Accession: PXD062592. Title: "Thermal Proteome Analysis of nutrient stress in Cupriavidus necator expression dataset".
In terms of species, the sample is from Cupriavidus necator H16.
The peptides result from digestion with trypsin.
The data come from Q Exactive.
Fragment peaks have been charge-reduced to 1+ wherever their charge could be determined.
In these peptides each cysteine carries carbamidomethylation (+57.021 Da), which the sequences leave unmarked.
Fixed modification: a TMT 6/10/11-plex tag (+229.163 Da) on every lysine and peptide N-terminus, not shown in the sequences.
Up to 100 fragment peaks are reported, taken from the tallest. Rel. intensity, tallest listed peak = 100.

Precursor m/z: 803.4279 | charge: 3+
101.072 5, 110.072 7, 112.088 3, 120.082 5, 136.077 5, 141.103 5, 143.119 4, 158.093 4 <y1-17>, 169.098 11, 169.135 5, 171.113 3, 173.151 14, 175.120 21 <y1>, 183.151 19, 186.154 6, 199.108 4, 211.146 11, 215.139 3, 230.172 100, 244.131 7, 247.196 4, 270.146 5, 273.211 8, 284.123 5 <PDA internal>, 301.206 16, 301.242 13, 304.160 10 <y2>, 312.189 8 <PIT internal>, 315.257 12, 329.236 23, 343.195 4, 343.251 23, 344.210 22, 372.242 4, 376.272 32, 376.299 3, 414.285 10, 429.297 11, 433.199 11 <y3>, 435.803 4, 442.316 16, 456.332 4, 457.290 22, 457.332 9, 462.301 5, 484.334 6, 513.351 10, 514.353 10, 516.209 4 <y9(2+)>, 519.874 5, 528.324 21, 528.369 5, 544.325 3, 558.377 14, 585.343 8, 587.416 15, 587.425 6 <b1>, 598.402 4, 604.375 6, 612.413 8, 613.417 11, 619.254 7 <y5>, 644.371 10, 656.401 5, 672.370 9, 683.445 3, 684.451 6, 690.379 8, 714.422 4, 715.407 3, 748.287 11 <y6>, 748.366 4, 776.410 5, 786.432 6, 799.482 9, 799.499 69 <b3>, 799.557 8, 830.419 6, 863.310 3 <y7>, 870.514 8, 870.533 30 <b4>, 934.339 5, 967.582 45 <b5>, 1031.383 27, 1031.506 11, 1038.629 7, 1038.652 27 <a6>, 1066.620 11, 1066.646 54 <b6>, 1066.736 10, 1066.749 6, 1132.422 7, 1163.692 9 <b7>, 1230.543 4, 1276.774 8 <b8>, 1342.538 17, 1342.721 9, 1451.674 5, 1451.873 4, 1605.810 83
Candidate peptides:
- KPDAPVPITPADEADEER - 98%
Molecular formula: C99[13C]8H172N24[15N]2O36; Calculated monoisotopic mass: 2407.2637 Da; Precursor mass error: -0.7 ppm; Explained intensity: 27%; Bonds covered: 14 of 17; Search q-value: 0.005; Source protein: MarR family transcriptional regulator (H16_B0559, Q0K3R8); Location: 5-22; Order taken from the database: P2-D3, P10-A11, A14-D15